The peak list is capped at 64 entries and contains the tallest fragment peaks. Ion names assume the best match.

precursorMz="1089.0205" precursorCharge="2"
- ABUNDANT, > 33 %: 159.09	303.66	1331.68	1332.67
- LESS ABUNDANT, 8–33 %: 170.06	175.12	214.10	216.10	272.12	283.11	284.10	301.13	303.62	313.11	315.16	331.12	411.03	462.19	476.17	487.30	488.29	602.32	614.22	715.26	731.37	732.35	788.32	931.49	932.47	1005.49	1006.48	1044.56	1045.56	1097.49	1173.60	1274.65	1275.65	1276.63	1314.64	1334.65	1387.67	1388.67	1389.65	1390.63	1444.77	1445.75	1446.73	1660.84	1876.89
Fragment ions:
mz,ion
175.12,y1
487.30,y4
602.32,y5
731.37,y6
931.49,y8
1044.56,y9
1173.60,y10
1274.65,y11
1331.68,y12
1444.77,y13
1660.84,y15
1876.89,y17
301.13,b2
1314.64,y12-NH3
283.11,b2-H2O
284.10,b2-NH3
614.22,b5-H2O
715.26,b6-H2O
313.11,int. NTD-H2O
331.12,int. NTD
159.09,imm(W)
Plausible peptides:
1) WNTDN(deam)TLGTEITVEDQLAR | 90%
Chemical formula: C92H145N25O36; Precursor mass error: -0.9 ppm; Matched intensity: 41%; Bond coverage: 12 of 18; Neutral mass: 2176.026 Da

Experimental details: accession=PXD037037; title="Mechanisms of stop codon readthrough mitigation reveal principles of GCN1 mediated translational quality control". Species in the dataset: Caenorhabditis elegans and Homo sapiens. Proteins were subjected to digestion with trypsin. The spectra come from Q Exactive HF, and fragmentation was by HCD.